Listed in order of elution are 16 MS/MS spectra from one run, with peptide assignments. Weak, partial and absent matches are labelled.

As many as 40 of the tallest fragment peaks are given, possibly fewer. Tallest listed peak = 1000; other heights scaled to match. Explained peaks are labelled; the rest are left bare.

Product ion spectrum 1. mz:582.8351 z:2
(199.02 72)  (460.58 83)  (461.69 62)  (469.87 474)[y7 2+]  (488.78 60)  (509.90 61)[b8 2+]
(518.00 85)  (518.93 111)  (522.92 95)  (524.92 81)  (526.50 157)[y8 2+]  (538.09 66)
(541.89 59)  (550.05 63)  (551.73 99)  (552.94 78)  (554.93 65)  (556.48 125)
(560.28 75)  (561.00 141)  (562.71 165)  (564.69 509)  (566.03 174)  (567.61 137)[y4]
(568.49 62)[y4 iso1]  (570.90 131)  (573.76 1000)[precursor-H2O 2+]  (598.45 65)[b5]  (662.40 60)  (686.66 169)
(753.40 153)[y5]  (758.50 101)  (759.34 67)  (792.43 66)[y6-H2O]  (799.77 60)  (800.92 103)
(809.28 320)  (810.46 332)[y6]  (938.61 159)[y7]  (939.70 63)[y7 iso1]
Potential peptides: {"LIKGE[Carbamidomethyl]KYEK": 0.70}

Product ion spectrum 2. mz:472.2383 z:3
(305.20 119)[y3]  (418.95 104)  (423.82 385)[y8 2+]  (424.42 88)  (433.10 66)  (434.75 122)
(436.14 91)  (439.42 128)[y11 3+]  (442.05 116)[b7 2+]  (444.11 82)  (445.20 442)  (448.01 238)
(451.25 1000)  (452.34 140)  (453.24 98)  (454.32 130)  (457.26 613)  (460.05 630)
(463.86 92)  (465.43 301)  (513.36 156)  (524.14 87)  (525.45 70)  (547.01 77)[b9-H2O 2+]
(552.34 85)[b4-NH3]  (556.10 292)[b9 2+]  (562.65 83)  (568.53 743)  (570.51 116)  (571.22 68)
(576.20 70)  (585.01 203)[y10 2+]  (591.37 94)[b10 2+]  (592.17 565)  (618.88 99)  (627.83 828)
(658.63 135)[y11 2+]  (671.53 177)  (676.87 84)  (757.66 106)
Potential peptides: {"VM[Oxidation]KH[Carbamidomethyl]PTDLDASK": 0.10, "VM[Oxidation]K[Carbamidomethyl]HPTDLDASK": 0.10, "VM[Oxidation]KHPTD[Carbamidomethyl]LDASK": 0.10, "VM[Oxidation]KHPTDLD[Carbamidomethyl]ASK": 0.05}
Positional isomers that this scan does not fully resolve.

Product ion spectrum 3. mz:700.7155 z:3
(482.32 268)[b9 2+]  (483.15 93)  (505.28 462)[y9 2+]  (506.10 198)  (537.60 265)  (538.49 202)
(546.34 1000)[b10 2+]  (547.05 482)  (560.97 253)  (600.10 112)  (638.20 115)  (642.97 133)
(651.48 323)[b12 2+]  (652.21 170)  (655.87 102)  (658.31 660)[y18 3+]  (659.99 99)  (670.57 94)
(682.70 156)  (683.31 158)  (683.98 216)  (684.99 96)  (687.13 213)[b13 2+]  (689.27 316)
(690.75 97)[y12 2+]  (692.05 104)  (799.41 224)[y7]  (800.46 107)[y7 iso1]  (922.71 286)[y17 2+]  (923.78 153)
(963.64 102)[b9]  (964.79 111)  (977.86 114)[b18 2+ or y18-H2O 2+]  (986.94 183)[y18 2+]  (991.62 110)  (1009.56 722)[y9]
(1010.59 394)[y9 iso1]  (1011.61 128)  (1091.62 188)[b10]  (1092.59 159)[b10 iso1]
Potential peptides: {"KKGQHAAEIQPLAQSH[Carbamidomethyl]ATK": 0.65}

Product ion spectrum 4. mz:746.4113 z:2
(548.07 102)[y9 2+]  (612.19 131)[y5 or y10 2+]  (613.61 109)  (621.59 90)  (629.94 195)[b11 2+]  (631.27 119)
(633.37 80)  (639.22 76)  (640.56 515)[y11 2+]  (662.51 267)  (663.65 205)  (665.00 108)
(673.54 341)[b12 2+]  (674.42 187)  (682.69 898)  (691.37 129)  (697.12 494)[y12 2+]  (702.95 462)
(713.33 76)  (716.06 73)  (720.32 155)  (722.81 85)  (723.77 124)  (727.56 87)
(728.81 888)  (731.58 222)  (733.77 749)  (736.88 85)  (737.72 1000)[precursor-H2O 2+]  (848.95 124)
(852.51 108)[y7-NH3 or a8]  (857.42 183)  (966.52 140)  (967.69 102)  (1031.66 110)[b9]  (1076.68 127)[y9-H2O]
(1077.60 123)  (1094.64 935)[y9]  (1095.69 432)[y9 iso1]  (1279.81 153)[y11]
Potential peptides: {"VLGKPKQEELNSK plus a sodium ion in place of a proton (+21.982 Da), site not determined": 0.90}

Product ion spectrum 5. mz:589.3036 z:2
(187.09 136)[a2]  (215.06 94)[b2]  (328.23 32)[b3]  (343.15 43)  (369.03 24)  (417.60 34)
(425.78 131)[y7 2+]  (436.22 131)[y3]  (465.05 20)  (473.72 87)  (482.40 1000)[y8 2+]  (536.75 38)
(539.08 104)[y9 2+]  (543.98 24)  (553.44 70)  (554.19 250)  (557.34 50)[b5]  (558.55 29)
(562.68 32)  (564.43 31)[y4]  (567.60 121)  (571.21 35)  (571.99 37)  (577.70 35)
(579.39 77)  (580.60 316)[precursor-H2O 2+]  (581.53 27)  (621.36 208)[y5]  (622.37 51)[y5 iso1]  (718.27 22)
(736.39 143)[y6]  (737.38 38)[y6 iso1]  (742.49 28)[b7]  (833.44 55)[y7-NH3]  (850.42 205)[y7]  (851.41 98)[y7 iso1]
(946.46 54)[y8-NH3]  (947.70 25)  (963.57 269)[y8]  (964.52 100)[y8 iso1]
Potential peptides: {"TILNN[Deamidated]GKTC[Carbamidomethyl]R": 0.99}
Chemical formula: C47H84N16O17S | Error: +0.5 ppm

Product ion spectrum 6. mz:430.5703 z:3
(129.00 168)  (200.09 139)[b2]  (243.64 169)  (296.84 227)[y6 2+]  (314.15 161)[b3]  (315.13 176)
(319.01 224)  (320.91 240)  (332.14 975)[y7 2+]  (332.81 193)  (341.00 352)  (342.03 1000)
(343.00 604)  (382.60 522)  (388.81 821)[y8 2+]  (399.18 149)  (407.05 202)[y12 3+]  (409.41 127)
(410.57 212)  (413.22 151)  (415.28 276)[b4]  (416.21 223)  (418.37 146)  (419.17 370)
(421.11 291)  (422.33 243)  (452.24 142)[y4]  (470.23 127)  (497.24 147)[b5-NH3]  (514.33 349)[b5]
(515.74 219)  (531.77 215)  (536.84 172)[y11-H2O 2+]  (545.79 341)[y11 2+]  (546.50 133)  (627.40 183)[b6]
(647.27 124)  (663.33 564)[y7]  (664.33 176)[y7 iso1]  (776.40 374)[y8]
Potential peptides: {"AKNTVIAT[Dehydrated]GGYGR": 0.85}
Chemical formula: C56H92N18O17 | Error: +0.2 ppm

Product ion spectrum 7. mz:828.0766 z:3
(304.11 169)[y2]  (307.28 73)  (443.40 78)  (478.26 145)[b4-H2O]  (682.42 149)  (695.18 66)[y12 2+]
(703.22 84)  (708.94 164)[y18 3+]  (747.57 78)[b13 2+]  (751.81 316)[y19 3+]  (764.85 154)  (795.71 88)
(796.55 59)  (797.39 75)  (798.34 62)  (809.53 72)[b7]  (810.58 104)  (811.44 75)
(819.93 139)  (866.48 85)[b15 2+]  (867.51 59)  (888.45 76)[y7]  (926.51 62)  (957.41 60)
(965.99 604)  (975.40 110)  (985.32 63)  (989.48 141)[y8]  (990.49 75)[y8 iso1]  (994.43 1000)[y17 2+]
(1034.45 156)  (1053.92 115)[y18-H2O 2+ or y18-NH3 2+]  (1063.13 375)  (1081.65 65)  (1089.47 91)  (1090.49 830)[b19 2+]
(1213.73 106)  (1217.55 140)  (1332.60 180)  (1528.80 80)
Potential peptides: {"VMKHPTDLD[Carbamidomethyl]ASKITHGQFDER": 0.20, "VMKHPTDLDASK[Carbamidomethyl]ITHGQFDER": 0.05, "VMKHPTD[Carbamidomethyl]LDASKITHGQFDER": 0.05}
Positional isomers that this scan does not fully resolve.

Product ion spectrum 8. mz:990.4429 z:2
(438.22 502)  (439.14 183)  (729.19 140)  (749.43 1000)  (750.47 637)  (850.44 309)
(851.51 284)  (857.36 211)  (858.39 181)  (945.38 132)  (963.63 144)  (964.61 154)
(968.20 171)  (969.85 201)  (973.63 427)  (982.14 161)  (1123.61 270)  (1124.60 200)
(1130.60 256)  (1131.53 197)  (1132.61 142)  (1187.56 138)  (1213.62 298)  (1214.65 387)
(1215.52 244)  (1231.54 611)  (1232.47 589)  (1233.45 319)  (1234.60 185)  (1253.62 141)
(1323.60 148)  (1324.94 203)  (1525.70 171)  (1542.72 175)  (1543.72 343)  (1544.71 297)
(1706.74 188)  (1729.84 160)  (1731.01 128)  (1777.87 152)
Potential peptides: unknown

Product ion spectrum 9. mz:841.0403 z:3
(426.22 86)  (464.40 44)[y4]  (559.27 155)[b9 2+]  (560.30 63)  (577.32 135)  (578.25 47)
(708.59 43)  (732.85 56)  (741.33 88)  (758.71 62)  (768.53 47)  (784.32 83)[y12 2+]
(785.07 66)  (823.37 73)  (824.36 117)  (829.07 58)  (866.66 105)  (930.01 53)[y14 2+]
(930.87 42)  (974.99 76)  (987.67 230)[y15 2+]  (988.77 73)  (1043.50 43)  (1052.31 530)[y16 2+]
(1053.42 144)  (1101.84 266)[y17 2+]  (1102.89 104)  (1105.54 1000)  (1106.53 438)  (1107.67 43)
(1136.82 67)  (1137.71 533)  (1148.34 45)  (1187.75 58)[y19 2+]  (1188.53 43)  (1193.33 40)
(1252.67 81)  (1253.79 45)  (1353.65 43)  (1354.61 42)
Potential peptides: {"FTAVEDQYYC[Carbamidomethyl]VDC[Carbamidomethyl]YKN[Deamidated]FVAK": 0.65, "FTAVEDQ[Deamidated]YYC[Carbamidomethyl]VDC[Carbamidomethyl]YKNFVAK": 0.15}
Positional isomers that this scan does not fully resolve.

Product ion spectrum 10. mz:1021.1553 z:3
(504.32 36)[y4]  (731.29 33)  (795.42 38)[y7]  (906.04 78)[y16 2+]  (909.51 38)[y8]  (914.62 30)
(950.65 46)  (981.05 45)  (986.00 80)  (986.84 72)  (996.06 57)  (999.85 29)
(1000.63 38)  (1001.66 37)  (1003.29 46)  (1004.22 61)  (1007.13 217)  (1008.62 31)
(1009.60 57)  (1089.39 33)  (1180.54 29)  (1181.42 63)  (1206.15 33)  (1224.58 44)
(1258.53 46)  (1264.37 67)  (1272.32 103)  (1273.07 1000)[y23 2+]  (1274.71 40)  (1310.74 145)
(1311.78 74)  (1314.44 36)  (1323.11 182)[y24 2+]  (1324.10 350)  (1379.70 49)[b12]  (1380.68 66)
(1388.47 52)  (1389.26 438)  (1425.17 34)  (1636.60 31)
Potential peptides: {"[Carbamyl]-NKMTPSGYTLDQC[Carbamidomethyl]IQTGVDNPGHPFIK": 0.30, "NK[Carbamyl]MTPSGYTLDQC[Carbamidomethyl]IQTGVDNPGHPFIK": 0.10}
Positional isomers that this scan does not fully resolve.

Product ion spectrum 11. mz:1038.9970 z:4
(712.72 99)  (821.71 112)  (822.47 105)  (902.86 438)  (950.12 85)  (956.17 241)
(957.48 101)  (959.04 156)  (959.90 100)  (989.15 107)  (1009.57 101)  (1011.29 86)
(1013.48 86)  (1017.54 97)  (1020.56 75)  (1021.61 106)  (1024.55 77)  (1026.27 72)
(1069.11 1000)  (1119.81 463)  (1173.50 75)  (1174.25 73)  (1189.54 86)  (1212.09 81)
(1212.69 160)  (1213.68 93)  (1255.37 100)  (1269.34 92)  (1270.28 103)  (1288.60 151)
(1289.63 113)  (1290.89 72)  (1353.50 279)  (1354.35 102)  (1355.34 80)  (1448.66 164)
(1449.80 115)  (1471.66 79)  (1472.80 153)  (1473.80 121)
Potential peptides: none found

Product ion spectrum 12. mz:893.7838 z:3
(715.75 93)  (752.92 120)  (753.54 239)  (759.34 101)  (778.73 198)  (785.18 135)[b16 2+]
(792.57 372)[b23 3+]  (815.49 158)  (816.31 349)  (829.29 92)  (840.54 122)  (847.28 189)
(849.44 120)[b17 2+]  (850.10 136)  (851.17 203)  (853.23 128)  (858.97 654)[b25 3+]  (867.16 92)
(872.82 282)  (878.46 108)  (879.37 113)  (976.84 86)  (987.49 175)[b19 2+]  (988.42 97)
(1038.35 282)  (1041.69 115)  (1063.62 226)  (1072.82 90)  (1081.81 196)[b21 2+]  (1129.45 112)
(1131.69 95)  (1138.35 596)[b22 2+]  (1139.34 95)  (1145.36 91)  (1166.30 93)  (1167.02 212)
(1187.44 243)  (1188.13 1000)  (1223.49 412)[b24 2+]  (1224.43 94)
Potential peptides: {"[Carbamidomethyl]-TLLAAGDKDGDGKIGVEEFSTLVAES": 0.05, "TLLAAGDK[Carbamidomethyl]DGDGKIGVEEFSTLVAES": 0.05, "TLLAAGDKDGDGK[Carbamidomethyl]IGVEEFSTLVAES": 0.05, "TLLAAGDKD[Carbamidomethyl]GDGKIGVEEFSTLVAES": 0.05}
Positional isomers that this scan does not fully resolve.

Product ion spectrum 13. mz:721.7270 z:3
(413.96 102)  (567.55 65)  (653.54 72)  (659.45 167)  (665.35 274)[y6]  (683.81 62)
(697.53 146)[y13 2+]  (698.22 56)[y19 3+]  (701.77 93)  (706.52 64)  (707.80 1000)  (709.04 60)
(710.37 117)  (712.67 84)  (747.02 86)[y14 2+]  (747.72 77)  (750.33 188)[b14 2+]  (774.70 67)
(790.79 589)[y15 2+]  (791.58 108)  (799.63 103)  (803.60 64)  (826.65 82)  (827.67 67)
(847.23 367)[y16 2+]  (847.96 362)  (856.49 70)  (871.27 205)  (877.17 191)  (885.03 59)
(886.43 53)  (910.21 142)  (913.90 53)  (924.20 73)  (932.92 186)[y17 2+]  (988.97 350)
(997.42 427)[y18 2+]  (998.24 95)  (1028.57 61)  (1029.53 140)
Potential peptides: {"AVEK[Carbamyl]LSVEALNSLTGEFKGK": 0.40}

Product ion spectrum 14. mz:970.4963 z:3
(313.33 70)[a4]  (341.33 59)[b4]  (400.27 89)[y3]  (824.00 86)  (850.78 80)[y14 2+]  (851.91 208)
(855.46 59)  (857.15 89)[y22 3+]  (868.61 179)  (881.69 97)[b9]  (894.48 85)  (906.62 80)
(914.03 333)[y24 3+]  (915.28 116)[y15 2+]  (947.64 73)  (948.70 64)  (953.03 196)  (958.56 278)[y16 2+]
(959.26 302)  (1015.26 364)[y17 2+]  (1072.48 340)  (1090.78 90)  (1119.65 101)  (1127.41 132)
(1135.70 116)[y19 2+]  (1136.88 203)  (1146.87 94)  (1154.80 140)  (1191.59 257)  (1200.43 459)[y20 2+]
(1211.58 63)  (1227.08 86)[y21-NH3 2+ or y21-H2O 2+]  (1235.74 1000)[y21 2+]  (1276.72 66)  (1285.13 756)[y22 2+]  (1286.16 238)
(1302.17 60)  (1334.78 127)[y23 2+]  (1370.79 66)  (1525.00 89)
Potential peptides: {"AVAVVAQ[Deamidated]QLLSQGEHYWEVEVGDKPR": 0.45, "AVAVVAQQLLSQ[Deamidated]GEHYWEVEVGDKPR": 0.25, "AVAVVAQQ[Deamidated]LLSQGEHYWEVEVGDKPR": 0.15}
Positional isomers that this scan does not fully resolve.

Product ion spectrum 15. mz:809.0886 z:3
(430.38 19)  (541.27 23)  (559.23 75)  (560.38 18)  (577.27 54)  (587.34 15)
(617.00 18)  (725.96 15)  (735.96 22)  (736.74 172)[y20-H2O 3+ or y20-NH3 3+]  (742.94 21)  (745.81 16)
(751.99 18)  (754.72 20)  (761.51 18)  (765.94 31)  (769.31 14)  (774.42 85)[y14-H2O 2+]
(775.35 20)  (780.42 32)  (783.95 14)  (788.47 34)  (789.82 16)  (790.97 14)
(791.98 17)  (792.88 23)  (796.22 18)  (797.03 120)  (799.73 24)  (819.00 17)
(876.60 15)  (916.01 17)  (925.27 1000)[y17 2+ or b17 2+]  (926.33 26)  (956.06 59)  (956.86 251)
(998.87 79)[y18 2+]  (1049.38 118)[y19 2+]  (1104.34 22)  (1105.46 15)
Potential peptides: {"LSQTFPN[Deamidated]ADFAEITKLATDLTK": 0.75}

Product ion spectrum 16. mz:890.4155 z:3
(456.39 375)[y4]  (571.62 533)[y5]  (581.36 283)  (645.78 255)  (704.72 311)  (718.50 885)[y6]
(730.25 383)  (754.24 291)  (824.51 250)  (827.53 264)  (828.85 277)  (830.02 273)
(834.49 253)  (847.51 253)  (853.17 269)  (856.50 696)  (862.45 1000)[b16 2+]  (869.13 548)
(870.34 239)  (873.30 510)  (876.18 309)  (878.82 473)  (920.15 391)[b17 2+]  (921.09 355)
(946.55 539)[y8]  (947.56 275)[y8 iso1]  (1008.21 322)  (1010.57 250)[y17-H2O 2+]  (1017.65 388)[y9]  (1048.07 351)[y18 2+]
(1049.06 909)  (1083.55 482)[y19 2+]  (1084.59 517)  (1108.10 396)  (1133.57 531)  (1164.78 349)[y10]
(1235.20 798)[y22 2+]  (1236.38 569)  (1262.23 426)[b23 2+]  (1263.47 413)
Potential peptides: {"TVGM[Oxidation]VAGDEESYEVFADLFDPVIK plus a sodium ion in place of a proton (+21.982 Da), site not determined": 0.40}

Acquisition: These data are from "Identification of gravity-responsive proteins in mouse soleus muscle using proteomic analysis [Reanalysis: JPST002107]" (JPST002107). The sample was obtained from Mus musculus. Experimental condition: strain: C57BL/6J; material: soleus muscle; treatment: hypergravity. Proteolysis was carried out with trypsin. The instrument used was LTQ Orbitrap Elite. The fragment scans are low resolution (about ±0.5 m/z).